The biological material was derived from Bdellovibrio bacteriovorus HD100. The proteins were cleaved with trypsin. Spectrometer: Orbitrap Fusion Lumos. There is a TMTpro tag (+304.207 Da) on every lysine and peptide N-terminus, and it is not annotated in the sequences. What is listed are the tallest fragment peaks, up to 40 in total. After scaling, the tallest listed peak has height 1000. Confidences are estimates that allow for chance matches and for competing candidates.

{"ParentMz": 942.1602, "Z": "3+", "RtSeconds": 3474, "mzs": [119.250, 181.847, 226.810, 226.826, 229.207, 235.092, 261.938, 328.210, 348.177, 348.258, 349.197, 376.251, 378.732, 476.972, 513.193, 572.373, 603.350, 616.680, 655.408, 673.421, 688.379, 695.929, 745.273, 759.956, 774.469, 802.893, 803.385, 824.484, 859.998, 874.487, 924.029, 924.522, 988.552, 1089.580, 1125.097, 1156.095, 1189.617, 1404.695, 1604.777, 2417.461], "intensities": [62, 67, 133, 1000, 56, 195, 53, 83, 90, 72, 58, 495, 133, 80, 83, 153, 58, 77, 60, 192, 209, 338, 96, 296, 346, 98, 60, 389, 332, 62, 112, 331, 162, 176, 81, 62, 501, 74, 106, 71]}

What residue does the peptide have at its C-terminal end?
E, that is, glutamate.

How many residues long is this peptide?
21 amino acid residues.

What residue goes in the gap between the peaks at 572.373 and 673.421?
Difference 101.048, in line with threonine (T) (residue mass 101.048).

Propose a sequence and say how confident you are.
APVTTPSKQEAEQSDAEVISE (99%)

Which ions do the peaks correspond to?
y2 +SE at 235.092 | y3 +I at 348.177 | b1 +A at 376.251 | b3 +PV at 572.373 | b4 +T at 673.421 | b5 +T at 774.469 | b8^2 +PSK at 695.929 | b9^2 +Q at 759.956 | b10^2 +E at 824.484 | b11^2 +A at 859.998 | b12^2 +E at 924.522 | b13^2 +Q at 988.552 | b15^2 +SD at 1089.580 | b16^2 +A at 1125.097 | b17^2 +E at 1189.617 | b4-H2O at 655.408 | a1 at 348.258

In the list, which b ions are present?
b1, b3, b4, b5, b8, b9, b10, b11, b12, b13, b15, b16 and b17.

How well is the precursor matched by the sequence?
Since the calculated m/z is 942.1618, the error works out to -1.7 ppm.

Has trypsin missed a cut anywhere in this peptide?
The missed-cleavage count is 1, with no cut after K8.